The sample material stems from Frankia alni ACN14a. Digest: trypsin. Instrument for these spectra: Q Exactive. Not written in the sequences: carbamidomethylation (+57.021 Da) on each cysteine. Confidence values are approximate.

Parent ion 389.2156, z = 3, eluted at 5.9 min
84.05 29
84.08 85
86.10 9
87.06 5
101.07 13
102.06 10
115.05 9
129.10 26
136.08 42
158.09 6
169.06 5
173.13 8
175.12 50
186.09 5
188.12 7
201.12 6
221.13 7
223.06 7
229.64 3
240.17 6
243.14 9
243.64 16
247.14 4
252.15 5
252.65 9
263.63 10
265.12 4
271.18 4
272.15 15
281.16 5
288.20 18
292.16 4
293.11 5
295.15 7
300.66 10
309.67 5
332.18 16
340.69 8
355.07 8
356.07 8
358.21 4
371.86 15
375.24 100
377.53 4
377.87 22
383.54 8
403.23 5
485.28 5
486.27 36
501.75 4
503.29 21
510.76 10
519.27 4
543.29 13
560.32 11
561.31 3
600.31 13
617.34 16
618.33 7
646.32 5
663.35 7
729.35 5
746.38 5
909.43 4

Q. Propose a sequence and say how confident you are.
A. KKYEGGQSIR
Certainty: 99%

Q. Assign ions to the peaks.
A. {"y3": 375.24, "imm. K-NH3": 84.08, "y1": 175.12, "imm. Y": 136.08, "y4-NH3": 486.27, "imm. E-H2O": 84.05, "b2 2+": 129.10, "y4": 503.29, "y2": 288.20, "b6 2+": 332.18, "y4-NH3 2+": 243.64, "y6": 617.34, "y5-NH3 2+": 272.15, "y5-NH3": 543.29, "imm. Q": 101.07, "y6-NH3": 600.31, "y5": 560.32, "imm. E": 102.06, "y9-NH3 2+": 510.76, "y6-NH3 2+": 300.66, "internal GG": 115.05, "imm. L/I": 86.10, "y4-H2O 2+": 243.14, "internal SI-CO": 173.13, "parent-NH3 3+": 383.54, "y3 2+": 188.12, "b6": 663.35, "b5-NH3 2+": 295.15, "b2-NH3": 240.17, "internal SI": 201.12, "y1-NH3": 158.09, "y7": 746.38, "internal YE": 293.11, "y4-H2O": 485.28, "b3-NH3": 403.23, "y7-NH3": 729.35, "y4 2+": 252.15, "internal GQ": 186.09, "b6-NH3": 646.32, "internal GG-CO": 87.06, "y9 2+": 519.27, "internal YE-CO": 265.12, "internal KY": 292.16, "y2-NH3": 271.18, "y3-NH3": 358.21, "y8": 909.43}